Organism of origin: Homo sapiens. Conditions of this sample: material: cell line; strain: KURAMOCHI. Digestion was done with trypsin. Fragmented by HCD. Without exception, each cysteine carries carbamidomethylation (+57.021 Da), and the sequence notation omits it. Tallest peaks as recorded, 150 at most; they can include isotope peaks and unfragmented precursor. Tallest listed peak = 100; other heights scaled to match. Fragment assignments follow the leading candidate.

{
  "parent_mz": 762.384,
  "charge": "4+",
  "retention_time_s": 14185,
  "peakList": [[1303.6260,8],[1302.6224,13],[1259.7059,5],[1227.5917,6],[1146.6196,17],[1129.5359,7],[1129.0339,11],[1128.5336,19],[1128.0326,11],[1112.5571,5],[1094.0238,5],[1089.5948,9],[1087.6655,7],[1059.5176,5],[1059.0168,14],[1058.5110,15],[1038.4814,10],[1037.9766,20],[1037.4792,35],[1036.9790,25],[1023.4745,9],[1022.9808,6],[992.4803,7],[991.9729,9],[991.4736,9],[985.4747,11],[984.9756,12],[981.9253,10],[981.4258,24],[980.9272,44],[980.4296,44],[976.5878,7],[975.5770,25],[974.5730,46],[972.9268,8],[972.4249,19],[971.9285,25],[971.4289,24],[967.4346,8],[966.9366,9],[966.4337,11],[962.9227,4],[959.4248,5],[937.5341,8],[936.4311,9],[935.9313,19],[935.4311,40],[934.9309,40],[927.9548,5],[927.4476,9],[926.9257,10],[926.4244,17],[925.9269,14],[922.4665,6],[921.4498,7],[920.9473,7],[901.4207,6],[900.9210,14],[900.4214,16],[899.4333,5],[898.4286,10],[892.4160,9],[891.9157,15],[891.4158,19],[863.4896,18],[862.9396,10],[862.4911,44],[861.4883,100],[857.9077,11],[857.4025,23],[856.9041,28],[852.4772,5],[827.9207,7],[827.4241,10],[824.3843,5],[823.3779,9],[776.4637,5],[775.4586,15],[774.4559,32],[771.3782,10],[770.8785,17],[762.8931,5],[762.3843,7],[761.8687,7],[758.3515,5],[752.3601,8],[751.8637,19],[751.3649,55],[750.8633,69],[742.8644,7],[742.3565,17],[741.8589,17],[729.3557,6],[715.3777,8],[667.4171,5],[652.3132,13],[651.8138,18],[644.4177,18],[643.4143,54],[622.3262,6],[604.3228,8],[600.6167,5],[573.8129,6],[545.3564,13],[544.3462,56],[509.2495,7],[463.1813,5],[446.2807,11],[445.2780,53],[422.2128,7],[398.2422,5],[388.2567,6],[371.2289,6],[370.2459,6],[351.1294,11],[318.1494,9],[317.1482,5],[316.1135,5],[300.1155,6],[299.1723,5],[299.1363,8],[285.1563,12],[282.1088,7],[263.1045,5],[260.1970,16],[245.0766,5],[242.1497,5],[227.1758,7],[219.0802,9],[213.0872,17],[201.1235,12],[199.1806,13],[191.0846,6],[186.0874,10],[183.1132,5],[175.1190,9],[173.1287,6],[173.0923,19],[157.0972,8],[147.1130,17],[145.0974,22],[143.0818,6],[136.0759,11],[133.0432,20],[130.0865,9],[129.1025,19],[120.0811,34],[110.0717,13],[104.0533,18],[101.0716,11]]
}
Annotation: 861.4883 -> y8 | 750.8633 -> b13^2+ | 544.3462 -> y5 | 751.3649 -> b13^2+ isotope | 643.4143 -> y6 | 445.2780 -> y4 | 974.5730 -> y9 | 980.4296 -> b17^2+ | 980.9272 -> b17^2+ isotope | 862.4911 -> y8 isotope | 1037.4792 -> b18^2+ isotope | 774.4559 -> y7 | 856.9041 -> b15^2+ | 1036.9790 -> b18^2+ | 971.9285 -> b17-18^2+ isotope | 975.5770 -> y9 isotope | 981.4258 -> b17^2+ 2nd isotope | 971.4289 -> b17-18^2+ | 857.4025 -> b15^2+ isotope | 145.0974 -> internal TA-28 | 133.0432 -> C(cam) immonium | 1037.9766 -> b18^2+ 2nd isotope | 129.1025 -> a1 | 751.8637 -> b13^2+ 2nd isotope | 972.4249 -> b17-18^2+ 2nd isotope | 173.0923 -> internal TA | 891.4158 -> b16-18^2+ | 1128.5336 -> b20-17^2+ | 104.0533 -> M immonium | 651.8138 -> b11^2+ | 863.4896 -> y8 2nd isotope | 644.4177 -> y6 isotope | 742.3565 -> b13-17^2+ | 213.0872 -> internal PD | 147.1130 -> y1 | 741.8589 -> b13-18^2+ | 900.4214 -> b16^2+ | 260.1970 -> y2 | 891.9157 -> b16-18^2+ isotope | 775.4586 -> y7 isotope | 900.9210 -> b16^2+ isotope | 110.0717 -> H immonium | 652.3132 -> b11^2+ isotope | 1302.6224 -> b11 | 199.1806 -> internal II-28 | 285.1563 -> b2 | 201.1235 -> internal SI | 101.0716 -> Q immonium | 1128.0326 -> b20-18^2+ | 857.9077 -> b15^2+ 2nd isotope | 1129.0339 -> b20-17^2+ isotope | 446.2807 -> y4 isotope | 1038.4814 -> b18^2+ 3rd isotope | 981.9253 -> b17^2+ 3rd isotope | 186.0874 -> internal GQ | 130.0865 -> y1-17 | 219.0802 -> internal SM | 892.4160 -> b16-18^2+ 2nd isotope | 318.1494 -> internal SMV | 604.3228 -> b5-18 | 752.3601 -> b13^2+ 3rd isotope | 157.0972 -> b1 | 972.9268 -> b17-18^2+ 3rd isotope | 1303.6260 -> b11 isotope | 976.5878 -> y9 2nd isotope | 509.2495 -> b4 | 422.2128 -> b3 | 742.8644 -> b13-17^2+ isotope | 1087.6655 -> y10 | 762.3843 -> p^4+ | 1129.5359 -> b20-17^2+ 2nd isotope | 227.1758 -> internal II | 729.3557 -> b19^3+ | 191.0846 -> internal SM-28 | 901.4207 -> b16^2+ 2nd isotope | 371.2289 -> y3-17 | 388.2567 -> y3 | 173.1287 -> internal SI-28 | 622.3262 -> b5 | 370.2459 -> y3-18 | 600.6167 -> b16^3+ | 299.1723 -> internal GQL | 776.4637 -> y7 2nd isotope | 183.1132 -> internal SI-18 | 398.2422 -> internal VGQL | 242.1497 -> internal QL
Proposed peptide: (carb)-IQHSITAQDHQPTPDSCIISMVVGQLK
How sure: confident
Mods: carbamylation on the N-terminus; Matched intensity: 71%; Precursor neutral mass: 3045.507 Da; Residues the ladder does not order: T6-Q11, P12-T13, P14-D15